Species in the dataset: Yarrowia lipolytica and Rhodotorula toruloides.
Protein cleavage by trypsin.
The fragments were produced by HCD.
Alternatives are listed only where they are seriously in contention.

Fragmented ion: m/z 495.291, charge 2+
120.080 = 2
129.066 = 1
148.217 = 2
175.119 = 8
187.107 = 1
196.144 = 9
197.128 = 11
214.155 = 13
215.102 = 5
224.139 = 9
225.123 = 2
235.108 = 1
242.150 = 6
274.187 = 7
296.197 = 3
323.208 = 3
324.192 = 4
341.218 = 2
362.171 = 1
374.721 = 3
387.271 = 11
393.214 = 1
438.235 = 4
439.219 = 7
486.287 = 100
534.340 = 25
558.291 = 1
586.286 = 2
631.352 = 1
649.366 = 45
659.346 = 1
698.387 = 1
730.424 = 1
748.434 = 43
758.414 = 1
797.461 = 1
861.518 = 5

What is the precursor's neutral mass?
It comes to 988.567 Da, via (m/z − 1.00728) × 2.

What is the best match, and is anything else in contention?
QLVDFLVR (0.99)

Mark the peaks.
parent-H2O++ = 486.287 | y5 = 649.366 | y6 = 748.434 | y4 = 534.340 | a2 = 214.155 | y3 = 387.271 | b2-H2O = 224.139 | y1 = 175.119 | y2 = 274.187 | b4-NH3 = 439.219 | b2 = 242.150 | int. VD = 215.102 | y7 = 861.518 | b4-H2O = 438.235 | b3-NH3 = 324.192 | y6++ = 374.721 | b3-H2O = 323.208 | b2-NH3 = 225.123 | b5-NH3 = 586.286 | imm F = 120.080 | b3 = 341.218 | b6-H2O = 698.387 | y6-H2O = 730.424 | int. VD-CO = 187.107 | y5-H2O = 631.352 | b7-H2O = 797.461 | int. VDF = 362.171

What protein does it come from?
Glucosidase 2 subunit beta (FGENESH: predicted gene_12.93, A0A0K3CMZ7, Rhodotorula toruloides), residues 1311 to 1318.

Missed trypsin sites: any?
No site was missed.

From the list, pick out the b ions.
b2 and b3.